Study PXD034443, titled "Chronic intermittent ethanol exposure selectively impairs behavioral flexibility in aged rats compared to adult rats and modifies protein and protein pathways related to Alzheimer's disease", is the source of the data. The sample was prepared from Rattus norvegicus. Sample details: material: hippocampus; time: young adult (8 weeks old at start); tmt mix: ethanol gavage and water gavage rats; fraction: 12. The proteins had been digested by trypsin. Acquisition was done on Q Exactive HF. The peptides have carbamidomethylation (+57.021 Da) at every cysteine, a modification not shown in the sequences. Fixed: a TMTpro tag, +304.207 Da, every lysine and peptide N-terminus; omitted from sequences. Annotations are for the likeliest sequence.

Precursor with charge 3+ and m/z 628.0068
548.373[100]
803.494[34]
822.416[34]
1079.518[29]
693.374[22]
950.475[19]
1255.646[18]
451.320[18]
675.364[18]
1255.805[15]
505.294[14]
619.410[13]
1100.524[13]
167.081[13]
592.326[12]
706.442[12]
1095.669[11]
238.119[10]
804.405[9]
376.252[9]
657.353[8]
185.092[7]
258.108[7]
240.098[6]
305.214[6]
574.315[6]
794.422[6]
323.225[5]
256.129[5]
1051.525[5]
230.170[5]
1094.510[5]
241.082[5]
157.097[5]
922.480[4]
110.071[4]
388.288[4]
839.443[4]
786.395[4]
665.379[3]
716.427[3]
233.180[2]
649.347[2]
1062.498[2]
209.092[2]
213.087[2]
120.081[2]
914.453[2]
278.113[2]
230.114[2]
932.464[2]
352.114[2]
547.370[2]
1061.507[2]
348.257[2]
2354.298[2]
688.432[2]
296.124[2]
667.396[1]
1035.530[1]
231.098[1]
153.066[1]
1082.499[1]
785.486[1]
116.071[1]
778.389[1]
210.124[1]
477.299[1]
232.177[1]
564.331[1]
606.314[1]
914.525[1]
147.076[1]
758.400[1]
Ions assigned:
| m/z | ion |
|---|---|
| 451.320 | y1 +K |
| 548.373 | y2 +P |
| 619.410 | y3 +A |
| 706.442 | y4 +S |
| 803.494 | y5 +P |
| 376.252 | b1 +A |
| 505.294 | b2 +E |
| 592.326 | b3 +S |
| 693.374 | b4 +T |
| 822.416 | b5 +E |
| 950.475 | b6 +Q |
| 1079.518 | b7 +E |
| 688.432 | y4-H2O |
| 785.486 | y5-H2O |
| 914.525 | y6-H2O |
| 574.315 | b3-H2O |
| 675.364 | b4-H2O |
| 804.405 | b5-H2O |
| 932.464 | b6-H2O |
| 1061.507 | b7-H2O |
| 1062.498 | b7-NH3 |
| 348.257 | a1 |
| 477.299 | a2 |
| 564.331 | a3 |
| 665.379 | a4 |
| 794.422 | a5 |
| 922.480 | a6 |
| 1051.525 | a7 |
| 157.097 | internal PS-CO |
| 167.081 | internal PS-H2O |
| 185.092 | internal PS |
| 213.087 | internal TE-H2O |
| 230.114 | internal EQ-CO |
| 231.098 | internal TE |
| 238.119 | internal PSA-H2O |
| 240.098 | internal EQ-H2O |
| 256.129 | internal PSA |
| 258.108 | internal EQ |
| 305.214 | tag ion |
Interpretation: AESTEQEPSAPK
Conf.: 0.99
Modifications: only the fixed ones
Theoretical neutral mass: 1880.9977 Da
Error: +0.5 ppm
Matched intensity: 77%
Measured neutral mass: 1880.999 Da
Residues the ladder does not order: none